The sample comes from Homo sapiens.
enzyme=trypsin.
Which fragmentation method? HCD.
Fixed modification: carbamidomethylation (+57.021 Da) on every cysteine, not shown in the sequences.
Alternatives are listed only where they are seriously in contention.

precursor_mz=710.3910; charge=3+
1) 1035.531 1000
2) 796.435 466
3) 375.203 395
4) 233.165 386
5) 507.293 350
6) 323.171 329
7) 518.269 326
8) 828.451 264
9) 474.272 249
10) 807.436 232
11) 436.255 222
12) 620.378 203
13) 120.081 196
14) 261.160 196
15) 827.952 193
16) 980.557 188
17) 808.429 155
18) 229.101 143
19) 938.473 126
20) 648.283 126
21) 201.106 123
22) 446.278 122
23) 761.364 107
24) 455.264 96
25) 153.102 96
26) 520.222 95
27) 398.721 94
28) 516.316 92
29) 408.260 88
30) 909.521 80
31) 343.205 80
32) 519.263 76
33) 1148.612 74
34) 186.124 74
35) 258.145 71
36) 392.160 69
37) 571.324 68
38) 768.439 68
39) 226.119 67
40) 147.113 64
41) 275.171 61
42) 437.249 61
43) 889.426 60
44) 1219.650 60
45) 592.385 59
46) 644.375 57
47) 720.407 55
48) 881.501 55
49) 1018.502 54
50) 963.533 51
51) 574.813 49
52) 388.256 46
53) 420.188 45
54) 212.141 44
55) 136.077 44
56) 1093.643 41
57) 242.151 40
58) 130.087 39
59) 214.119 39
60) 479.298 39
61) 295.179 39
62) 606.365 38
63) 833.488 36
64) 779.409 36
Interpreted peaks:
147.113,y1 +K
275.171,y2 +Q
388.256,y3 +L
516.316,y4 +Q
644.375,y5 +Q
807.436,y6 +Y
938.473,y7 +M
1035.531,y8 +P
518.269,y8 2+
1148.612,y9 +L
574.813,y9 2+
1219.650,y10 +A
827.952,y14 2+
261.160,b2 +FI
375.203,b3 +N
474.272,b4 +V
571.324,b5 +P
796.435,b7 +PQ
909.521,b8 +I
980.557,b9 +A
1093.643,b10 +L
130.087,y1-NH3
258.145,y2-NH3
1018.502,y8-NH3
779.409,b7-NH3
963.533,b9-NH3
233.165,a2
446.278,a4
768.439,a7
186.124,internal NV-CO
201.106,internal PM-CO
214.119,internal NV
226.119,internal PQ
229.101,internal PM
242.151,internal QI
323.171,internal PPQ
420.188,internal YQQ
436.255,internal PPQI
507.293,internal PPQIA
520.222,internal PMYQ
620.378,internal PPQIAL
648.283,internal PMYQQ
761.364,internal PMYQQL
120.081,immonium F
136.077,immonium Y
828.451,y14 2+ M+1
Match: FINVPPQIALPMYQQLQK selected as M+1 - 0.90
Calculated mass: 2127.1551 Da | From protein: BRCA2 and CDKN1A-interacting protein (BCCIP, Q9P287) | Organism: Homo sapiens | Measured neutral mass: 2128.151 Da (M+1 peak)